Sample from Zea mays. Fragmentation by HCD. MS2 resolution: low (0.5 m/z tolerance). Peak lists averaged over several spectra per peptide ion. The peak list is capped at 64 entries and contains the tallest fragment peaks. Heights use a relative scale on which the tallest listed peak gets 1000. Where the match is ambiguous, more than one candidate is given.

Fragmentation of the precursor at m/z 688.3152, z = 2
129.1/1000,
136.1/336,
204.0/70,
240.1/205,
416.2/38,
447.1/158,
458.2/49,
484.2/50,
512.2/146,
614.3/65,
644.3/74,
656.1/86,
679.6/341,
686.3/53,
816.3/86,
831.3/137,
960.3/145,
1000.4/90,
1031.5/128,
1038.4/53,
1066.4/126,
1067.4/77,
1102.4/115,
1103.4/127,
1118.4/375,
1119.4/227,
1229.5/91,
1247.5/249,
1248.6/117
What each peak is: y1-H2O (129.1), imm(Y) (136.1), b2-H2O (240.1), b4 (416.2), y4 (512.2), b6-H2O (614.3), prec-H2O 2+ (679.6), y7 (831.3), y8 (960.3), y9 (1031.5), a10 (1038.4), b10 (1066.4), b10 M+1 (1067.4), y10 (1118.4), y10 M+1 (1119.4), b11 (1229.5), y11 (1247.5), y11 M+1 (1248.6)
Sequence: KESAESTMMAYK (confidence 99%)
Formula: C57H94N14O21S2 | Backbone bonds with an ion: 8 of 11 | Order not fixed by the main ion series: S6-M8, M9-A10